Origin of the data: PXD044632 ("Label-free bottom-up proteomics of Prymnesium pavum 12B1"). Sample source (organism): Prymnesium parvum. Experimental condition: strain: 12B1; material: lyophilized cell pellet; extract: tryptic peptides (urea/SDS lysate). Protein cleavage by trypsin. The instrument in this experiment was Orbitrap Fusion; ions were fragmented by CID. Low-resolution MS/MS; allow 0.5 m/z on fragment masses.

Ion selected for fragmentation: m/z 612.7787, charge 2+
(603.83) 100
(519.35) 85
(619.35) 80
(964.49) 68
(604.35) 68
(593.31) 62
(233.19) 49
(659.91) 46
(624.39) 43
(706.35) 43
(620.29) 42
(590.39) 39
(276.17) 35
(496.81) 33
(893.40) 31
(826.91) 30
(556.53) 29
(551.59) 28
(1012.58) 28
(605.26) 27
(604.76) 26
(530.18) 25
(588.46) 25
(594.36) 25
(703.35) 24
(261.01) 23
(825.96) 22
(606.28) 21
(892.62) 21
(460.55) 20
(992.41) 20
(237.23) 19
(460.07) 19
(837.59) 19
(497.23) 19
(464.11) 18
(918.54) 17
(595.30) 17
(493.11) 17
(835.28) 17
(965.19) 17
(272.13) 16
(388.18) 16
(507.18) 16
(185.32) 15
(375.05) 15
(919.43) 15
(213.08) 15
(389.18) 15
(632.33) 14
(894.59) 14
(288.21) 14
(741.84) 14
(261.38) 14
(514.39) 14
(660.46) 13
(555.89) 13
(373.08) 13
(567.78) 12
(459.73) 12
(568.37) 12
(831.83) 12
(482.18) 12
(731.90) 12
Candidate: IFEELEEC[Carbamidomethyl]R, confident
Monoisotopic mass: 1223.5492 Da; Cleavages seen: 6 of 8; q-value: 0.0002; From protein: Intron-binding protein aquarius (AB1Y20_013823, A0AB34IEC0); Position in protein: 1071-1079; Precursor neutral mass: 1223.543 Da
Annotated peaks: 233.19 [a(2)], 261.38 [b(2)], 464.11 [y(3)], 519.35 [b(4)], 556.53 [y(8)++], 593.31 [y(4)], 594.36 [y(4) isotope], 603.83 [p-H2O++], 632.33 [b(5)], 706.35 [y(5)], 835.28 [y(6)], 964.49 [y(7)]